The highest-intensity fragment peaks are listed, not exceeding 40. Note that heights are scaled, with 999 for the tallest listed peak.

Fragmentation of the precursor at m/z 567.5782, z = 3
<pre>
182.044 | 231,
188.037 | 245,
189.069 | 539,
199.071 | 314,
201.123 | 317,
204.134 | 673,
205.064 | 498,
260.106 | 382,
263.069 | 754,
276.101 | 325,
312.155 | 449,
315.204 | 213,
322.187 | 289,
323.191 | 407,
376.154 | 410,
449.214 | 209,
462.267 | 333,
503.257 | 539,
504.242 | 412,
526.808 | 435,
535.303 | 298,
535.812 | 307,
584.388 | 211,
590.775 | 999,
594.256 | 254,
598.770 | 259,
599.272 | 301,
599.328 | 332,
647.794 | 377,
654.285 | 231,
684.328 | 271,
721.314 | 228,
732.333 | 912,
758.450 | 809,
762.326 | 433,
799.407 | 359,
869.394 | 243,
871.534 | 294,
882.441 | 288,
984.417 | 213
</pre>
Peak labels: y2 = 204.134 | y6 = 504.242 | y8 = 732.333 | y9 = 869.394 | y10 = 984.417 | y12²⁺ = 590.775 | y13²⁺ = 647.794 | b2 = 205.064 | b3 = 276.101 | internal-PVD = 312.155 | internal-PVDH = 449.214
Candidate sequences:
* GM[+15.9949]AMNPVDHPMGGGEGK	more likely than not
* GMAM[+15.9949]NPVDHPMGGGEGK	less likely
The fragments leave the site open.
From protein: Large ribosomal subunit protein uL2 (rplB, Q8KAH5)
Protein positions: 222-238
Protein's organism: Chlorobaculum tepidum

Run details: The origin of the sample is Chlorobaculum tepidum TLS. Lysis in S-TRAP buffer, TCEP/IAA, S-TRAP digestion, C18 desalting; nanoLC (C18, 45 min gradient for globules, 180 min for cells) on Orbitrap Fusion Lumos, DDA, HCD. Experimental condition: material: whole cell lysate; time: 40 hours post incubation. Enzyme used for proteolysis: trypsin. The spectra were recorded with HCD fragmentation.